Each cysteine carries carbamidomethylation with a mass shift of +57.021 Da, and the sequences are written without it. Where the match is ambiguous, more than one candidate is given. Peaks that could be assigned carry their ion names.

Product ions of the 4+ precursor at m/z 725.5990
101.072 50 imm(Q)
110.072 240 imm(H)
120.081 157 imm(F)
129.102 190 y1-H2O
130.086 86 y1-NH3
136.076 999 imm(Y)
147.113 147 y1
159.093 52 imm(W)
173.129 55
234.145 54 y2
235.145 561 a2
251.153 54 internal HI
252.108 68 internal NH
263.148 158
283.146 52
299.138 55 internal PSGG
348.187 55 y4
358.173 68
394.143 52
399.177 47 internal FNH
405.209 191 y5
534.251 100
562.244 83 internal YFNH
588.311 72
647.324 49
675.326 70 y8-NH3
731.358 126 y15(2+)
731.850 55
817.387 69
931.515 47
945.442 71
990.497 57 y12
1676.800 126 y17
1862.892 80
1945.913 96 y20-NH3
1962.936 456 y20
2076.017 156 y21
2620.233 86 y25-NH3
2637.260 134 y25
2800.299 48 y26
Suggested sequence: VYYFNHITNASQWERPSGGSTVGGGSK
Est. probability: 90%
Modifications: none
Molecular formula: C128H187N37O41
Theoretical neutral mass: 2898.3685 Da
Matched intensity: 83%
Bonds covered: 11 of 26
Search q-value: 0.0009
Protein match: Peptidyl-prolyl cis-trans isomerase (Pin1, B0BNL2)
Taxon: Rattus norvegicus
Residues whose order the peaks leave open: Y3-H6, T8-A10, S11-Q12, W13-R15, P16-V22

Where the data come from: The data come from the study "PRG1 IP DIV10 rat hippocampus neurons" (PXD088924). The specimen is from Rattus norvegicus. The digesting enzyme was trypsin. Instrument | Q Exactive HF-X. Note that fragments of known charge are reported as if singly charged.